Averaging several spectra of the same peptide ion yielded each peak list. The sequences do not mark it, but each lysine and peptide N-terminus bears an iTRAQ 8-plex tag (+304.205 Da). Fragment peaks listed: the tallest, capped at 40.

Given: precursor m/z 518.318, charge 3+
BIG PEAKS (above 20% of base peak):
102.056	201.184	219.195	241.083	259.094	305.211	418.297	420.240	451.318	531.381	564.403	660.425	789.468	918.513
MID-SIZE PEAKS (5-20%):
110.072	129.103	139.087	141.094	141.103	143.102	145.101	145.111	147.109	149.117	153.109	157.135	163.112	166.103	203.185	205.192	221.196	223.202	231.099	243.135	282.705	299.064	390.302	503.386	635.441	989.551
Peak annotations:
y1 451.318
y2 564.403
y2^2 282.705
y3 635.441
b1 418.297
b2 531.381
b3 660.425
b4 789.468
b5 918.513
b6 989.551
a1 390.302
a2 503.386
internal-EE-CO 231.099
internal-EE-H2O 241.083
internal-IE 243.135
internal-EE 259.094
immonium E 102.056
whole tag 305.211
Peptide matches:
#1 LIEEEALK - 0.99
Elemental formula: C56[13C]14H121N15[15N]2O21
Organism: Escherichia coli
Stretches of unproven order: none

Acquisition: Sampled organism(s): Escherichia coli. Fragmentation mode: HCD.